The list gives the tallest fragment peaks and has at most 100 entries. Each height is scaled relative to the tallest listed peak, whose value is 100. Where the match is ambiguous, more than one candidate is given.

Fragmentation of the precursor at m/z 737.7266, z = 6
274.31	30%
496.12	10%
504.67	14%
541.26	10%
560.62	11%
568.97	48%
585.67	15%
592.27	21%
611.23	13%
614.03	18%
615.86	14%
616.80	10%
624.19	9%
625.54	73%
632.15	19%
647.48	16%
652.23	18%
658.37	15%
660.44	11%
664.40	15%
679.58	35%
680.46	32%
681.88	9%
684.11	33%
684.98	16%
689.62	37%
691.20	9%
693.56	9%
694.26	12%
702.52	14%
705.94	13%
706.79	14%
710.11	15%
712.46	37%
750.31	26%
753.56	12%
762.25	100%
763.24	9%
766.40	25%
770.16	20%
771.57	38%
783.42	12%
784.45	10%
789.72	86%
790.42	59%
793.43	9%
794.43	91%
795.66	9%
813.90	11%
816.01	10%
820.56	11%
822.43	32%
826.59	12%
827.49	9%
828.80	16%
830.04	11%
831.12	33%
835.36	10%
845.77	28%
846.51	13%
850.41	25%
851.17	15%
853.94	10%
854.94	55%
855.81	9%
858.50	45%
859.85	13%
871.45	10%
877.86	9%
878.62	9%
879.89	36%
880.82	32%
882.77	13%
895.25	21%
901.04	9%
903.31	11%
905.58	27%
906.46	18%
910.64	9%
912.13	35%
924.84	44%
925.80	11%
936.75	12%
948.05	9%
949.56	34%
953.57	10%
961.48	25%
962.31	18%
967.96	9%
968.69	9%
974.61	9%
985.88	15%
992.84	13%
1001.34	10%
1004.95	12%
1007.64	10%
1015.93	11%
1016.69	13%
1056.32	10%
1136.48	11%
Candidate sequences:
- KLHEEEIQELQAQIQEQHVQIDVDVSKPDLTAALRDVR (99%)
Molecular formula: C190H314N56O65
Mass error: +3.9 ppm
Cleavages seen: 9 of 37
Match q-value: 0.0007
From protein: Vimentin (VIM, P08670)
Position in protein: 236-273
Neutral mass: 4420.316 Da
Peak labels: 274.31: y2, 568.97: b9 2+, 625.54: b10 2+, 658.37: y5, 689.62: b11 2+, 766.40: b6, 783.42: y7-NH3 or y21 3+, 949.56: y25 3+, 1007.64: b8, 1056.32: y19 2+, 1136.48: b9

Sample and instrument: The analysed material came from Homo sapiens. Conditions of this sample: material: cancer cells. Digestion was done with trypsin. Recorded with CID fragmentation (instrument: LTQ Orbitrap Velos). Fragment tolerance: 0.5 m/z.